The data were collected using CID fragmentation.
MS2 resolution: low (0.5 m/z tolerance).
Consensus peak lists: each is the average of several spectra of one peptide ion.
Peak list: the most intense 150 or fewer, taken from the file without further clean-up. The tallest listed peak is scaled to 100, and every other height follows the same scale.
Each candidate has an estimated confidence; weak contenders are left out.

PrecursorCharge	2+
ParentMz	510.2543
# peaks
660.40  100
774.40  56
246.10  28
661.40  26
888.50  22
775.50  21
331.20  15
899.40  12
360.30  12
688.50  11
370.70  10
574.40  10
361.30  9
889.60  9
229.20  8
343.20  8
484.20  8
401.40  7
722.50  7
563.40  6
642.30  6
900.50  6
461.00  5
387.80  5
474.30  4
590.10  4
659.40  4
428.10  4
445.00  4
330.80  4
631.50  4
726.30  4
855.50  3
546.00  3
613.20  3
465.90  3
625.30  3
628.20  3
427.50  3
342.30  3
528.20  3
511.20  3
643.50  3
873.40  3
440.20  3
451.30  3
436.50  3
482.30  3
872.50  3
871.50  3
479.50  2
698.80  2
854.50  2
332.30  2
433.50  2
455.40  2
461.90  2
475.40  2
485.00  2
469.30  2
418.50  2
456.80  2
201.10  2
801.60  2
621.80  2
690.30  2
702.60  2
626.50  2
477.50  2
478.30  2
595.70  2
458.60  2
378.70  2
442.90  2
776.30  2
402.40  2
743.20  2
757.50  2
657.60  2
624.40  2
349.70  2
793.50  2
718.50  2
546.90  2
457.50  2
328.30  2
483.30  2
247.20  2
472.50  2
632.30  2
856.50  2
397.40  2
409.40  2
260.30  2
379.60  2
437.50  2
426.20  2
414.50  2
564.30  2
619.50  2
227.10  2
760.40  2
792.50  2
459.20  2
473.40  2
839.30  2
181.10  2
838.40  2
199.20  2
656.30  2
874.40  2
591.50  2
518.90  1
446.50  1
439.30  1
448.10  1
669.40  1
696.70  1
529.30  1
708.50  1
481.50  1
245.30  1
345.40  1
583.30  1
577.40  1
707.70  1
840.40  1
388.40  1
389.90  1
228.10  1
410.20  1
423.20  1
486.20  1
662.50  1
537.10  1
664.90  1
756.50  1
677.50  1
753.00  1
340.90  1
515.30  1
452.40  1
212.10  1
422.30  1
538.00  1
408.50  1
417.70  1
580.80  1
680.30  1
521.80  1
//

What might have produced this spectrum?
MNNPAMTIK - 99%

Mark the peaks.
229.20	b2-NH3
246.10	b2
360.30	b3
361.30	y3
440.20	b4-NH3
474.30	y4-H2O
528.20	b5
529.30	b5 isotope
563.40	y5
564.30	y5 isotope
659.40	b6
660.40	y6
661.40	y6 isotope
774.40	y7
775.50	y7 isotope
855.50	b8-H2O
856.50	b8-H2O isotope
871.50	y8-NH3
873.40	b8
874.40	b8 isotope
888.50	y8
889.60	y8 isotope

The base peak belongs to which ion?
The signal at m/z 660.40 is annotated y6: the last 6 residues (PAMTIK), charge 1+.

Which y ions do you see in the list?
y3, y5, y6, y7 and y8.

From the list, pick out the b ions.
b2, b3, b5, b6 and b8.

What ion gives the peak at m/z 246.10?
m/z 246.10 corresponds to b2, i.e. the first 2 residues (MN), charge 1+.